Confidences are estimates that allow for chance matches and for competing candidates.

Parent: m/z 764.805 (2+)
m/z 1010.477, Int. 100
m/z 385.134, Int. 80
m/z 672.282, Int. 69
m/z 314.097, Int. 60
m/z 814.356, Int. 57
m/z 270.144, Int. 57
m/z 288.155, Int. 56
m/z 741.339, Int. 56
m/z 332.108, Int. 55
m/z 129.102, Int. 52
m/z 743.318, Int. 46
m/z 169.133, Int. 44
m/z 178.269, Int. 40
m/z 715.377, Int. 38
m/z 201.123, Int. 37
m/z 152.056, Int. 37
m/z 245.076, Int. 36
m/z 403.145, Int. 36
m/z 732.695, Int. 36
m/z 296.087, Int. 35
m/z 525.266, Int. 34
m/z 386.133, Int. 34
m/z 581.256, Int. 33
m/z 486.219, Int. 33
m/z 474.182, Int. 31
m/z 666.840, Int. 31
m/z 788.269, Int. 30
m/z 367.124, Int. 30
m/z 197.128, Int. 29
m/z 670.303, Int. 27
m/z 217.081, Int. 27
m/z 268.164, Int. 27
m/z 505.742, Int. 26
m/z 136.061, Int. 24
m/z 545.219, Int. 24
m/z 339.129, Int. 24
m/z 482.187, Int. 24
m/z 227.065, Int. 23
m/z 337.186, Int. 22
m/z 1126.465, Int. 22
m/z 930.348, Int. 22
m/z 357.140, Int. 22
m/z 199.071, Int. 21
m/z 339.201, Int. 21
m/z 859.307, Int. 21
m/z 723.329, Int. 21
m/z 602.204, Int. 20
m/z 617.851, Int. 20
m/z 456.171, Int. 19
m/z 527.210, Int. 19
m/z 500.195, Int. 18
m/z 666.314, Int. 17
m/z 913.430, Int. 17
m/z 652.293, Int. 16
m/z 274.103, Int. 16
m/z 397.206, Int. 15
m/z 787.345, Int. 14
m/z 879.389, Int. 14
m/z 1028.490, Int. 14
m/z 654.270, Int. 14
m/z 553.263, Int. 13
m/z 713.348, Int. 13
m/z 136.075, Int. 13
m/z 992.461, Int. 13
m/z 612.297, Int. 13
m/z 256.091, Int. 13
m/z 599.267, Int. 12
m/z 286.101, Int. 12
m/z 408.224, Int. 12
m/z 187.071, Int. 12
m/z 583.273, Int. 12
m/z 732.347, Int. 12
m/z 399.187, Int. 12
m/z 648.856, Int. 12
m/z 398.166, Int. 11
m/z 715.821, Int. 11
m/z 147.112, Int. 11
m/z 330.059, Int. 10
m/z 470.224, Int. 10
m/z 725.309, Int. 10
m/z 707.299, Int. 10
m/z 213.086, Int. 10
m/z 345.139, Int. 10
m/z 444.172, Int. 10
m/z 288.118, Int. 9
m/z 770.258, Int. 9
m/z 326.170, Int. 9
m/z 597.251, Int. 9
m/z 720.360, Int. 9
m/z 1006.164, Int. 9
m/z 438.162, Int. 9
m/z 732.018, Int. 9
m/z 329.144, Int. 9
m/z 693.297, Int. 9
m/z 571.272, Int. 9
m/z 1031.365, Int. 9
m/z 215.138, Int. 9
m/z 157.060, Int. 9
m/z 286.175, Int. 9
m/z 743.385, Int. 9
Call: EDSAPVAAGESESS(ph)L
P(correct): 70%
Other possibilities: EDSAPVAAGESES(ph)SL, probability 25%
Positional isomers that this scan does not fully resolve.
Precursor neutral mass: 1527.595 Da
Peak labels, taking the likeliest candidate: 385.13: b4-H2O | 314.10: b3-H2O | 288.16: y3-H3PO4 | 741.34: b8 | 332.11: b3 | 201.12: y2-H3PO4 | 245.08: b2 | 403.15: b4 | 525.27: PVAAGE internal | 386.13: y3 | 581.26: b6-H2O | 788.27: y7 | 670.30: b7 | 217.08: a2 | 268.16: APV internal | 482.19: b5-H2O | 227.07: b2-H2O | 1126.47: y11 | 930.35: y9 | 339.20: APVA internal | 859.31: y8 | 723.33: b8-H2O | 602.20: y5 | 500.20: b5 | 652.29: b7-H2O | 274.10: DSA internal | 1028.49: y11-H3PO4 | 713.35: a8 | 256.09: DSA-H2O internal | 599.27: b6 | 715.82: parent-H3PO4²⁺ | 345.14: AGES internal | 770.26: y7-H2O | 329.14: AAGE internal | 571.27: a6

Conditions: Organisms in this study: Saccharomyces cerevisiae and Homo sapiens. Experimental condition: extract: phosphopeptides (Fe(III)-IMAC enrichment). MS/MS acquired on Orbitrap Fusion Lumos.